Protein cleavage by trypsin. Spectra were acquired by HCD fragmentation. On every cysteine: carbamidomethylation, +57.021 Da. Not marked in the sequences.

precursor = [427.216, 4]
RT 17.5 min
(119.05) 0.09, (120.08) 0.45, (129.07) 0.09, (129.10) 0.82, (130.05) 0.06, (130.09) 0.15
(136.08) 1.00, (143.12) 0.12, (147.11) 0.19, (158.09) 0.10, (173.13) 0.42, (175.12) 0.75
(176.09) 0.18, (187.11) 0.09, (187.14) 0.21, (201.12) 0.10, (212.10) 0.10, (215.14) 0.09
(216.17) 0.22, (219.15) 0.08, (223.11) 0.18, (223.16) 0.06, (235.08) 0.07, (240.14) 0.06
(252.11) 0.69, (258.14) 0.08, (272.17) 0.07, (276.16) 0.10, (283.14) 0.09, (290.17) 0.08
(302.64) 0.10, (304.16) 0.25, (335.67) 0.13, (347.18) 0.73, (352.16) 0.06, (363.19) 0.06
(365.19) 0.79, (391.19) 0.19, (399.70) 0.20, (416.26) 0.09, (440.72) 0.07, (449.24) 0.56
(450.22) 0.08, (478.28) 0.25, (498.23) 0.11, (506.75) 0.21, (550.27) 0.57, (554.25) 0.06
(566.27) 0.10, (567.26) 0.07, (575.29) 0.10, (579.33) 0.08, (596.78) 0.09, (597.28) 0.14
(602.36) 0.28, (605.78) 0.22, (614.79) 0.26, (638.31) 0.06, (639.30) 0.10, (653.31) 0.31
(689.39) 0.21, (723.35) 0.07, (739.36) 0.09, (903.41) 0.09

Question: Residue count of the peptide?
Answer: Residue count: 14.

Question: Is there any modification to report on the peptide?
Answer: No modifications to list.

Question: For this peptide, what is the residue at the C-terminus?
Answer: Arginine, R.

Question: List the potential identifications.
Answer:
- HNLLESDVQSHRDR 99%

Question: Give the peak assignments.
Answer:
158.09: y1-NH3
175.12: y1
235.08: b2-NH3
252.11: b2
304.16: b5^2+
335.67: y5^2+
347.18: b3-H2O
365.19: b3
391.19: y6-NH3^2+
399.70: y6^2+
440.72: y7-NH3^2+
449.24: y7^2+
478.28: b4
498.23: y8-NH3^2+
506.75: y8^2+
550.27: y9^2+
605.78: y10-H2O^2+
614.79: y10^2+
653.31: y5-NH3

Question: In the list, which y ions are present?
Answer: y1, y5, y6, y7, y8, y9 and y10.